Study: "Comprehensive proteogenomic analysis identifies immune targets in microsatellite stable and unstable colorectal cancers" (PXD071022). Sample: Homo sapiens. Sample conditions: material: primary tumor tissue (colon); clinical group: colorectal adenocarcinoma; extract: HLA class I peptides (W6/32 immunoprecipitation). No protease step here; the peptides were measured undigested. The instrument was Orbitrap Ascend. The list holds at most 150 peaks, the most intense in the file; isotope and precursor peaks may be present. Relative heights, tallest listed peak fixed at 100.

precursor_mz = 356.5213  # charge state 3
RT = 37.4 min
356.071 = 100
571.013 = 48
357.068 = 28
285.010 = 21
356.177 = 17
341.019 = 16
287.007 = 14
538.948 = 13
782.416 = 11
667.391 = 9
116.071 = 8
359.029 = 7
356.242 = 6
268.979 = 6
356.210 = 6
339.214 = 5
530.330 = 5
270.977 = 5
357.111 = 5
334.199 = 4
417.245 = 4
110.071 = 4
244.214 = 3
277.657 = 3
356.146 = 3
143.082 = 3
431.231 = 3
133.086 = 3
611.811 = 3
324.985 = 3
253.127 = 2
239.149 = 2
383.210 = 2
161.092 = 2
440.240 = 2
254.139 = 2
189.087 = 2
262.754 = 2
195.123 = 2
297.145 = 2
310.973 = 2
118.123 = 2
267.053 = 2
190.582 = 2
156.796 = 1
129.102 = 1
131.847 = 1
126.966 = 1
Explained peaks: 417.245 y3, 530.330 y4, 667.391 y5, 334.199 y5++, 782.416 y6, 440.240 y7++, 189.087 b2, 431.231 y7-H2O++, 161.092 a2, 110.071 imm H
Proposed peptides:
* STPDHIREI	99%
Modified residues: none; Bond coverage: 5 of 8; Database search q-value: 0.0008; Taxon: Homo sapiens; Precursor neutral mass: 1066.542 Da